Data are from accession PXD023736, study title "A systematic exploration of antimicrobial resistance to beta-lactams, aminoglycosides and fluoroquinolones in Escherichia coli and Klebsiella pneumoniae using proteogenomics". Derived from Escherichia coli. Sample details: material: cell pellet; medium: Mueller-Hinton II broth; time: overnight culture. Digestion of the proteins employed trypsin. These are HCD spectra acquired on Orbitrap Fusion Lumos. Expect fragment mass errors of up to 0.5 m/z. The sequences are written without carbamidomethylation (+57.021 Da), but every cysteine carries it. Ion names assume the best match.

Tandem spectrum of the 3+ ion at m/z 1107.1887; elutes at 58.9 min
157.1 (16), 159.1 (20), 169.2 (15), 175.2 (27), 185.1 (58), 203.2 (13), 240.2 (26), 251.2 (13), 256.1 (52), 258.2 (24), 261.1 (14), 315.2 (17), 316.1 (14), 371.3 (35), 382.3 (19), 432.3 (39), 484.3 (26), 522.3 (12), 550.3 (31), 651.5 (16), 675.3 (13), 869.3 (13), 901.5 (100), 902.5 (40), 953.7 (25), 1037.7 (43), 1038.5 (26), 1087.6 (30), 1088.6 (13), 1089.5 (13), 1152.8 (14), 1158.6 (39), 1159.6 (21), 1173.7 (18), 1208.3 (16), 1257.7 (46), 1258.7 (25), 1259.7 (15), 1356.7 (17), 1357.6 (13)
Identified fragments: 901.5 -> y7, 185.1 -> b2, 256.1 -> b3, 1257.7 -> y10, 1037.7 -> y18^2, 902.5 -> y7 isotope, 1158.6 -> y9, 432.3 -> y3, 1087.6 -> y8, 175.2 -> y1, 953.7 -> y16^2, 1159.6 -> y9 isotope, 159.1 -> imm W, 1356.7 -> y11, 157.1 -> y1-H2O or a2, 1152.8 -> y20^2, 1089.5 -> a10, 1357.6 -> y11 isotope, 869.3 -> y14^2, 675.3 -> y5, 1088.6 -> y8 isotope
Best match: LAAMEGEWQTEPAPAPFHVVAWPEQDQER
Posterior probability: 0.99
Next best: none
Mods: none; Precursor error: +1.2 ppm; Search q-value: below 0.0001; Taxon: Escherichia coli; Residues whose order the peaks leave open: L1-A2, M4-Q9, T10-E11, P12-A13, P14-A15, P16-H18, P23-E24, Q25-D26, Q27-E28